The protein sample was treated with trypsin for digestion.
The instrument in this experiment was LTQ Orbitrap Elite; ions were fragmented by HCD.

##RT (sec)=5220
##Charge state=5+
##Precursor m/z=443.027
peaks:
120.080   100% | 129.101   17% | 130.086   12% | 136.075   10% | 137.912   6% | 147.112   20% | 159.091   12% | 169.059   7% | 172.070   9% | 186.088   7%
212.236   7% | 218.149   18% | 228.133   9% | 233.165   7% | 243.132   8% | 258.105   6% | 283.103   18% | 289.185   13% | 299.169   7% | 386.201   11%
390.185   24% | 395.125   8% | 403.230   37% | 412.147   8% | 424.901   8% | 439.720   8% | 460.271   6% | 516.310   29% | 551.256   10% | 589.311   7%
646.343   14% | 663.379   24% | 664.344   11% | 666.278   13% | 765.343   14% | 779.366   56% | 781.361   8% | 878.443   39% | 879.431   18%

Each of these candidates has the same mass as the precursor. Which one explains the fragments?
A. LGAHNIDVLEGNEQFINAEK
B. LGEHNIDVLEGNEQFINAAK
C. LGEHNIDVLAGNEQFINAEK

Result: B, LGEHNIDVLEGNEQFINAAK.

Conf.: very high, 99%
Fragment assignments: 120.080 = F immonium; 129.101 = y_1-H2O; 130.086 = y_1-NH3; 147.112 = y_1; 172.070 = int. GN; 186.088 = int. NA; 218.149 = y_2; 228.133 = int. NI; 243.132 = int. LE; 258.105 = int. EQ; 289.185 = y_3; 299.169 = int. INA; 386.201 = y_4-NH3; 390.185 = b_7(2+); 403.230 = y_4; 439.720 = b_8(2+); 516.310 = y_5; 551.256 = b_5; 663.379 = y_6; 664.344 = b_6; 779.366 = b_7; 878.443 = b_8; 879.431 = y_16-NH3(2+)